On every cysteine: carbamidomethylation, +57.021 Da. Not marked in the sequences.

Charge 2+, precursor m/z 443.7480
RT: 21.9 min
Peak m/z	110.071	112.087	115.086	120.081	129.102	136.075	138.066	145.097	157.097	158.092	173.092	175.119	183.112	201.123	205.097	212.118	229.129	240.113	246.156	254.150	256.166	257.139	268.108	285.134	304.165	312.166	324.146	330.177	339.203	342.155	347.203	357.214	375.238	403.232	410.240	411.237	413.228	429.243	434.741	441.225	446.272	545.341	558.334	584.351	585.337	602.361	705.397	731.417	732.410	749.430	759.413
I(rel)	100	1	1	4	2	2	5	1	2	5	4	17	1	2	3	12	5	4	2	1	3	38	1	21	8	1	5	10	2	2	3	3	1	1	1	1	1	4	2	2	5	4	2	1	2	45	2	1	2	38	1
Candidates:
1. HFGVVTAR (near certain, 99%)
Mods: none
Molecular formula: C40H63N13O10
Theoretical neutral mass: 885.4821 Da
Residues the ladder does not order: none
Peak annotations: 110.07 (imm H), 602.36 (y6), 749.43 (y7), 257.14 (a2), 285.13 (b2), 175.12 (y1), 330.18 (y3-NH3), 304.17 (internal FGV), 158.09 (y1-NH3), 229.13 (y2-NH3), 324.15 (b3-H2O), 446.27 (y4), 120.08 (imm F), 545.34 (y5), 173.09 (internal TA), 429.24 (y4-NH3), 256.17 (internal GVV), 347.20 (y3), 357.21 (internal GVVT), 205.10 (internal FG), 201.12 (internal VT), 246.16 (y2), 732.41 (y7-NH3), 129.10 (internal GV-CO), 441.23 (b4), 585.34 (y6-NH3), 434.74 (prec-H2O++), 342.16 (b3), 157.10 (internal GV), 112.09 (imm R-NH3), 413.23 (a4), 731.42 (y7-H2O), 312.17 (b6-H2O++), 584.35 (y6-H2O), 145.10 (internal TA-CO), 183.11 (internal VT-H2O), 403.23 (internal FGVV)

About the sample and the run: Conditions of this sample: run type: standard. The technique used to fragment the peptides was HCD. Source: synthetic peptides.